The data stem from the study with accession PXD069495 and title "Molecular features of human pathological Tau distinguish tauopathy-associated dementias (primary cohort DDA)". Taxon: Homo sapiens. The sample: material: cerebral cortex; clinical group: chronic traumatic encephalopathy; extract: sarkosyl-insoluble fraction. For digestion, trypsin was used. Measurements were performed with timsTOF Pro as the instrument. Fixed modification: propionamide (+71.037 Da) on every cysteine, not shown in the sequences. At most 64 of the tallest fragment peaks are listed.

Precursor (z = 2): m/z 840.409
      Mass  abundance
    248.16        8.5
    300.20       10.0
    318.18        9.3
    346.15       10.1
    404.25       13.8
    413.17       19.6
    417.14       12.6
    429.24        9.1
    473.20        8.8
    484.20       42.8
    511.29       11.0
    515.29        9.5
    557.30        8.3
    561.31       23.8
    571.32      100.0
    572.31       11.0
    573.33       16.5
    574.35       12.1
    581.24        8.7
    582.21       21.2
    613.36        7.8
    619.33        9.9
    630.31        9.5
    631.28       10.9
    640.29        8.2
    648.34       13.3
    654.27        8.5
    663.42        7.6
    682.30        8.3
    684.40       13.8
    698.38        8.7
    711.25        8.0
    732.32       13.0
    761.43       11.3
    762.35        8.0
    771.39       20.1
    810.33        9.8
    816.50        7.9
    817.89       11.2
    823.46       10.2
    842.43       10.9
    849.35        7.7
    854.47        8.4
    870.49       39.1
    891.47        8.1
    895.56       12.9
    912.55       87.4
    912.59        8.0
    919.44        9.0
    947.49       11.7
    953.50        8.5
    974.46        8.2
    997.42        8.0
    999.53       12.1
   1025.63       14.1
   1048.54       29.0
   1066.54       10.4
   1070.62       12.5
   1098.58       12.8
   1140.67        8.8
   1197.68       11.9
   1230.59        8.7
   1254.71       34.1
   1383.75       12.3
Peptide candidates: {"N[-17.0265]SSYFVEWIPNNVK": "35%"}
Precursor neutral mass: 1678.803 Da
Identified fragments:
  571.32 y5
  684.40 y6
  870.49 y7
  999.53 y8
  1098.58 y9
  582.21 b5
  810.33 b7
  417.14 b4-H2O